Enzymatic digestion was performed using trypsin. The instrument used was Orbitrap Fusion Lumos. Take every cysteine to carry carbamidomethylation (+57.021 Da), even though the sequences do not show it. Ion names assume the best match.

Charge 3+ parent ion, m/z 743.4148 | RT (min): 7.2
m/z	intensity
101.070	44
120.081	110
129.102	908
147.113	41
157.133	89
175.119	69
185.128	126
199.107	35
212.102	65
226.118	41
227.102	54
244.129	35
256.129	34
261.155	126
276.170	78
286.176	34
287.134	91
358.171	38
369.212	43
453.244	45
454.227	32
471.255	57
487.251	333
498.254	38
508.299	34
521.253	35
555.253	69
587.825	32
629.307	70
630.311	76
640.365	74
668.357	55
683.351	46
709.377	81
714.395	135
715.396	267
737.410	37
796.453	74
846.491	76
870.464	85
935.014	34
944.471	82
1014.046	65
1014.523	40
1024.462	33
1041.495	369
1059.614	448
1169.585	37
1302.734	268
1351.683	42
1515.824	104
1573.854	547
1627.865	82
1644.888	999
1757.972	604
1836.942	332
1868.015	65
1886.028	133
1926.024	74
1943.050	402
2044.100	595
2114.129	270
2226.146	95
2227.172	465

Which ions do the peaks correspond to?
175.119: y1 +R
508.299: y4 +PHV
846.491: y7 +PLQ
1059.614: y9 +GR
587.825: y10^2 +D
1302.734: y11 +K
1573.854: y14 +GVD
1644.888: y15 +A
1757.972: y16 +I
1886.028: y17 +Q
1943.050: y18 +G
2044.100: y19 +T
185.128: b2 +IA
286.176: b3 +T
471.255: b5 +GQ
1627.865: y15-17
1868.015: y17-18
935.014: y17-17^2
1926.024: y18-17
1014.046: y19-17^2
453.244: b5-18
454.227: b5-17
157.133: a2
737.410: precursor-18^3
226.118: internal QP
244.129: internal DK
287.134: internal TGQ
358.171: internal ATGQ
101.070: immonium Q

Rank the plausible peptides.
IATGQIAGVDKDGRPLQPHVR
Confidence in the match: confident
Next best: none

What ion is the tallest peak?
m/z: 1644.888 | Ion: y15 | Description: the last 15 residues (AGVDKDGRPLQPHVR), charge 1+